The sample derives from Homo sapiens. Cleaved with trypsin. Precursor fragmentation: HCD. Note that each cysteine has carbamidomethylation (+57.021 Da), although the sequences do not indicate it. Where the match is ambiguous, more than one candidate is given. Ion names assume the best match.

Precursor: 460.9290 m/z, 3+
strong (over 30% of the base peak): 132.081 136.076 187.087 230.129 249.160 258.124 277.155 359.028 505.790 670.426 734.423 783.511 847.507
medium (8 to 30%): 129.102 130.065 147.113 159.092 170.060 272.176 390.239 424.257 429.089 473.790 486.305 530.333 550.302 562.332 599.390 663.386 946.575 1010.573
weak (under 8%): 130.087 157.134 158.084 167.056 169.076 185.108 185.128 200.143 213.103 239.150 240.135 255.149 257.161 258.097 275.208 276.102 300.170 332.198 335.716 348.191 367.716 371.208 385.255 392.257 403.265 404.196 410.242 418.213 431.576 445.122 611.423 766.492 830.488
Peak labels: 129.10: y1-H2O | 130.09: y1-NH3 | 136.08: immonium Y | 147.11: y1 | 157.13: LA-CO internal | 159.09: immonium W | 185.13: LA internal | 230.13: a2 | 249.16: LY-CO internal | 257.16: QK internal | 258.12: b2 | 272.18: WL-CO internal | 275.21: y2 | 276.10: M(+15.99)Q internal | 277.16: LY internal | 300.17: WL internal | 332.20: y5²⁺ | 335.72: y6-CH4SO²⁺ | 348.19: YLA internal | 367.72: y6²⁺ | 371.21: b3 | 385.26: y3-H2O | 390.24: LYL internal | 392.26: y7-CH4SO²⁺ | 403.27: y3 | 404.20: M(+15.99)QK internal | 424.26: y7²⁺ | 473.79: y8-CH4SO²⁺ | 486.31: y4-CH4SO | 505.79: y8²⁺ | 530.33: y9-CH4SO²⁺ | 550.30: y4 | 562.33: y9²⁺ | 599.39: y5-CH4SO | 663.39: y5 | 670.43: y6-CH4SO | 734.42: y6 | 783.51: y7-CH4SO | 830.49: y7-NH3 | 847.51: y7 | 946.58: y8-CH4SO | 1010.57: y8
Top candidate: AWLYLALM(+15.99)QKK (confidence 99%)
Formula: C66H105N15O15S
Monoisotopic mass: 1379.7635 Da
Taxon: Homo sapiens
Measured neutral mass: 1379.765 Da
Order taken from the database: A1-W2